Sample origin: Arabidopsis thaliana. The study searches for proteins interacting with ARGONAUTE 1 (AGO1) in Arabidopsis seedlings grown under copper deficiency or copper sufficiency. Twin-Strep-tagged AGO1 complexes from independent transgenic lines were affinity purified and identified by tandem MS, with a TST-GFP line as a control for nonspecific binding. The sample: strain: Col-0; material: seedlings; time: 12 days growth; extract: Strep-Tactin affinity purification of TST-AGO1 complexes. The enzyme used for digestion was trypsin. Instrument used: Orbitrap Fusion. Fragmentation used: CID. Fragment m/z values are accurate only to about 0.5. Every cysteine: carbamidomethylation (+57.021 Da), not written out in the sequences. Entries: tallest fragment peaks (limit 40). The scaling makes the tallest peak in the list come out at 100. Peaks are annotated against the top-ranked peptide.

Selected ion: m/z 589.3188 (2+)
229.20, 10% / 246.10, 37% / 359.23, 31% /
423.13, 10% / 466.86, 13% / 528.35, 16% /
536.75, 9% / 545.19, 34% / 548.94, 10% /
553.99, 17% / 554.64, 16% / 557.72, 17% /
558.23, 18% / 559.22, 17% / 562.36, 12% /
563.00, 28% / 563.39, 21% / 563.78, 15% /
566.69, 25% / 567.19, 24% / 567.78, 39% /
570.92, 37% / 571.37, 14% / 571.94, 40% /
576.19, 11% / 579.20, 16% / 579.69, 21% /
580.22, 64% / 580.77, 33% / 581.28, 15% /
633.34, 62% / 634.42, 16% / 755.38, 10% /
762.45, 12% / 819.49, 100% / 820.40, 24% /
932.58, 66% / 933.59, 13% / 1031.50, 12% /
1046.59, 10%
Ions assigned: {"y(3)": 423.13, "y(5)": 633.34, "y(6)": 762.45, "y(7)": 819.49, "y(8)": 932.58, "y(8)++": 466.86, "y(9)": 1046.59, "b(2)": 246.10, "b(3)": 359.23, "b(5)": 545.19, "b(7)": 755.38, "b(9)": 1031.50, "b(2)-NH3": 229.20, "precursor-H2O++": 580.22, "y(5) M+1": 634.42, "y(7) M+1": 820.40, "y(8) M+1": 933.59}
Possible identities:
  MNLGEPIYLK (0.99)
Modifications: none
Chemical formula: C54H88N12O15S
Calculated mass: 1176.6213 Da
Error: +1.5 ppm
Share of listed intensity explained: 53%
Cleavages seen: 7 of 9
Observed mass: 1176.623 Da
Order not fixed by the main ion series: P6-I7, Y8-L9